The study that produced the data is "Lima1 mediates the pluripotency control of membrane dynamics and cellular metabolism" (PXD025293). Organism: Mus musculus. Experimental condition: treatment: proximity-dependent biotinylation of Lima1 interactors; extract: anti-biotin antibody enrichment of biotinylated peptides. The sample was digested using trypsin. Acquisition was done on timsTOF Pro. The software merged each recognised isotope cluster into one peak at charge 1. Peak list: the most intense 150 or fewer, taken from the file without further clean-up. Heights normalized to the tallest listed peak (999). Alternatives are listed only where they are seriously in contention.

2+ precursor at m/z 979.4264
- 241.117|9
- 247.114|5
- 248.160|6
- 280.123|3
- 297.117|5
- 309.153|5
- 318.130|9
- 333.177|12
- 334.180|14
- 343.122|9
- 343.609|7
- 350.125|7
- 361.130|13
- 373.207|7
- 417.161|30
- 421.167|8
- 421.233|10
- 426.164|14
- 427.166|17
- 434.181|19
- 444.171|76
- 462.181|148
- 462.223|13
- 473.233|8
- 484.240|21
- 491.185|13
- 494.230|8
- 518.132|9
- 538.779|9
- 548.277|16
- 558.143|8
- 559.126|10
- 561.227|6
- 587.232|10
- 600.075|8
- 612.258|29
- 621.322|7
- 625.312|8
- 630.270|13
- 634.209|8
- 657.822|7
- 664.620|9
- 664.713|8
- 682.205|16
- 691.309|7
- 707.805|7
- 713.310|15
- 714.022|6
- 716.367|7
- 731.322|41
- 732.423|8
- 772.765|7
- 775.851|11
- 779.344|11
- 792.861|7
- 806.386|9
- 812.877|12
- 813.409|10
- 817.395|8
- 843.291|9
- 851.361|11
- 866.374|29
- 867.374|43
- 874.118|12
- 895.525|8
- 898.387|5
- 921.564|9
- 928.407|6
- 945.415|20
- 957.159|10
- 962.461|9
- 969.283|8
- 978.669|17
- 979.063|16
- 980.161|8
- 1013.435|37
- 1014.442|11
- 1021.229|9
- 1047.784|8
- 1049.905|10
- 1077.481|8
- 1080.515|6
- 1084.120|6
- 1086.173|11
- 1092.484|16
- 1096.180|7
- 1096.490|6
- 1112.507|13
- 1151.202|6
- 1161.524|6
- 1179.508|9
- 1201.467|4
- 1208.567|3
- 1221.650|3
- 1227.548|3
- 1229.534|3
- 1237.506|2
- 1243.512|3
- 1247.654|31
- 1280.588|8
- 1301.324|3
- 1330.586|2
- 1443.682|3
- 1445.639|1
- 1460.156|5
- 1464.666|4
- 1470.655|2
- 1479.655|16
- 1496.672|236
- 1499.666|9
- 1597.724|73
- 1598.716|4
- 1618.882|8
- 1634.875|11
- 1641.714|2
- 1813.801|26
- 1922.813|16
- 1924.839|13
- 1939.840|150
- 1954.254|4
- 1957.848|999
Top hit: GSSETPATDVFSSTEEGEK [near certain, 99%]
Modifications: none
Error: -2.7 ppm
Matched intensity: 68%
Bond coverage: 11 of 18
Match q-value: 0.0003
Source protein: 26S proteasome non-ATPase regulatory subunit 12 (Psmd12, Q9D8W5)
Protein positions: 331-349
Organism: Mus musculus
Order taken from the database: G1-S2, S3-E4, P6-A7, S13-E15, G17-K19
Fragment ions:
  318.130 int SET
  333.177 y3
  343.122 b4-H2O
  361.130 b4
  417.161 int TEEG
  444.171 b5-H2O
  462.181 b5
  462.223 y4
  484.240 int PATDV
  612.258 b7-H2O
  630.270 b7
  691.309 y13-H2O++
  713.310 b8-H2O
  731.322 b8
  779.344 y7
  866.374 y8
  898.387 y17-H2O++
  945.415 b10
  1013.435 y9
  1014.442 y9 isotope
  1092.484 b11
  1112.507 y10
  1161.524 b12-H2O
  1179.508 b12
  1227.548 y11
  1479.655 y14-NH3
  1496.672 y14
  1597.724 y15
  1598.716 y15 isotope
  1813.801 y17
  1957.848 parent